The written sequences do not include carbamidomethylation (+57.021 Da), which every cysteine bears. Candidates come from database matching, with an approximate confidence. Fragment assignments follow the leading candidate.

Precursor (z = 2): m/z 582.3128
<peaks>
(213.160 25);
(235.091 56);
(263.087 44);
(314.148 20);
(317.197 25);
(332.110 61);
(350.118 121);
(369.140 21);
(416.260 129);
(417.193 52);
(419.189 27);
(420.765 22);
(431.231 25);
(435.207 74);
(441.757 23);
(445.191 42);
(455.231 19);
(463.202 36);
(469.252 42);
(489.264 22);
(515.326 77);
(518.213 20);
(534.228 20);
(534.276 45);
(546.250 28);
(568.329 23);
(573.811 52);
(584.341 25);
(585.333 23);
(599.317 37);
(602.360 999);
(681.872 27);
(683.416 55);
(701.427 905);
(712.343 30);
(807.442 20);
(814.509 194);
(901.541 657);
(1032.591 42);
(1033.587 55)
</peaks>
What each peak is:
| m/z | ion |
|---|---|
| 416.260 | y4 |
| 515.326 | y5 +V |
| 602.360 | y6 +S |
| 701.427 | y7 +V |
| 814.509 | y8 +L |
| 901.541 | y9 +S |
| 1032.591 | y10 +M |
| 263.087 | b2 +MM |
| 350.118 | b3 +S |
| 463.202 | b4 +L |
| 584.341 | y6-H2O |
| 585.333 | y6-NH3 |
| 683.416 | y7-H2O |
| 332.110 | b3-H2O |
| 445.191 | b4-H2O |
| 235.091 | a2 |
| 435.207 | a4 |
| 213.160 | int LV |
| 431.231 | int MSLV |
Proposed peptides:
#1 MMSLVSVVAAR [99%]
PTMs: none
Calculated monoisotopic mass: 1162.6202 Da
Backbone bonds with an ion: 7 of 10
Organism: Akkermansia muciniphila
Precursor neutral mass: 1162.611 Da
Peptide ends: one end was not made by the enzyme

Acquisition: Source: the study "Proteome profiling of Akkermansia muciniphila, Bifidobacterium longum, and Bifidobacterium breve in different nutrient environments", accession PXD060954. Sample origin: Akkermansia muciniphila ATCC BAA-835. Sample details: strain: ATCC BAA-835; treatment: monoculture; medium: BHI base medium; material: cell pellet; time: 24 h. The proteins underwent trypsin digestion. Source instrument: timsTOF Pro.